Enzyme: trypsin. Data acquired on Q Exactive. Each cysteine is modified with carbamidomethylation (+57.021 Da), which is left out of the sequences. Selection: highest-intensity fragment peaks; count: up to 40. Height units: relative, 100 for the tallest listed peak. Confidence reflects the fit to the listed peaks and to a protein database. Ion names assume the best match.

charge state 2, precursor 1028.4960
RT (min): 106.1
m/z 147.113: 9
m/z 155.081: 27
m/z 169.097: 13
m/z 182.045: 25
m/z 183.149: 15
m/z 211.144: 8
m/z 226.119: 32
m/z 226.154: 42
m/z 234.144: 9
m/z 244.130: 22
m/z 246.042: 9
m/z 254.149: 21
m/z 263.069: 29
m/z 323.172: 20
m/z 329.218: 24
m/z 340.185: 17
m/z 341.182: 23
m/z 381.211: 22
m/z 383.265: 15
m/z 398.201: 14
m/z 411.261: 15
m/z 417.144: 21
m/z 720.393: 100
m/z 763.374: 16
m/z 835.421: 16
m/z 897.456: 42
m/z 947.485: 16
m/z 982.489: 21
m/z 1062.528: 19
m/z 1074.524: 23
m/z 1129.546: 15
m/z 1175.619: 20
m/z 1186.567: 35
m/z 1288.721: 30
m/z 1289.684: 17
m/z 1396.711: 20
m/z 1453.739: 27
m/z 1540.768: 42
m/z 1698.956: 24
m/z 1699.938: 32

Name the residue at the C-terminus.
Lysine (K)

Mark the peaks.
147.11	y1+ +K
234.14	y2+ +S
381.21	y3+ +F
720.39	y6+ +PLE
835.42	y7+ +D
982.49	y8+ +F
1129.55	y9+ +F
1186.57	y10+ +G
1396.71	y12+ +PI
1453.74	y13+ +G
1540.77	y14+ +S
897.46	y17++ +PGV
263.07	b2+ +DM(ox)
417.14	b4+ +PG
155.08	int. PG
183.15	int. PI-CO
211.14	int. PI
226.12	int. GVS-H2O
244.13	int. GVS
254.15	int. PGV
340.19	int. PLE
341.18	int. PGVS
398.20	int. PGVSG

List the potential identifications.
DM(ox)PGVSGPIGFFDPLEFSK (99%)

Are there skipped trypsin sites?
No, none.